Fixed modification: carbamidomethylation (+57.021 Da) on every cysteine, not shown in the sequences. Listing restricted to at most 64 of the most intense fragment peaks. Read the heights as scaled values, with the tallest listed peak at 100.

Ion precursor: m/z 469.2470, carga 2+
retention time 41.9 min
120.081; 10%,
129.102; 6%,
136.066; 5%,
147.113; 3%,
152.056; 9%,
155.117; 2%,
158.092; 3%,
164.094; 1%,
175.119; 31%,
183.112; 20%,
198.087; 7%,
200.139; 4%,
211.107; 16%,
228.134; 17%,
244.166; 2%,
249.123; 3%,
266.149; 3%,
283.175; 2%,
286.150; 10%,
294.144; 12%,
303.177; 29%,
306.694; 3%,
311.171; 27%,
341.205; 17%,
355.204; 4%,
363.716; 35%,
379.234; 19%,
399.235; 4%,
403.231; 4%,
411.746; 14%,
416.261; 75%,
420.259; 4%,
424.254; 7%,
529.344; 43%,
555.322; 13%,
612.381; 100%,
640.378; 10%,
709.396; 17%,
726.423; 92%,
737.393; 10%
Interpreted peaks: 175.119 [y1] | 303.177 [y2] | 416.261 [y3] | 529.344 [y4] | 228.134 [b2] | 158.092 [y1-NH3] | 286.150 [y2-NH3] | 399.235 [y3-NH3] | 612.381 [y5-H3PO4] | 306.694 [y5-H3PO4^2] | 726.423 [y6-H3PO4] | 363.716 [y6-H3PO4^2] | 211.107 [b2-NH3] | 311.171 [b3-H3PO4] | 424.254 [b4-H3PO4] | 200.139 [a2] | 420.259 [p-H3PO4^2]
Peptide call: LNT(ph)LLQR
Confidence: very likely
Alternatives: n/a
Mods: phosphorylation on T3 | Formula: C37H69N12O14P | Calculated mass: 936.4794 Da | Intensity explained: 72% | Backbone bonds with an ion: 5 of 6 | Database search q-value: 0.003

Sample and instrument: The sample material stems from Homo sapiens. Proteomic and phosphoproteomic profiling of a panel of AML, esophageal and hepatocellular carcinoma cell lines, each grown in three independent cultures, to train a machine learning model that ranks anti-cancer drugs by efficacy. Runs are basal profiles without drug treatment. Sample conditions: material: cancer cell line. The digestion used trypsin. MS instrument: Q Exactive Plus.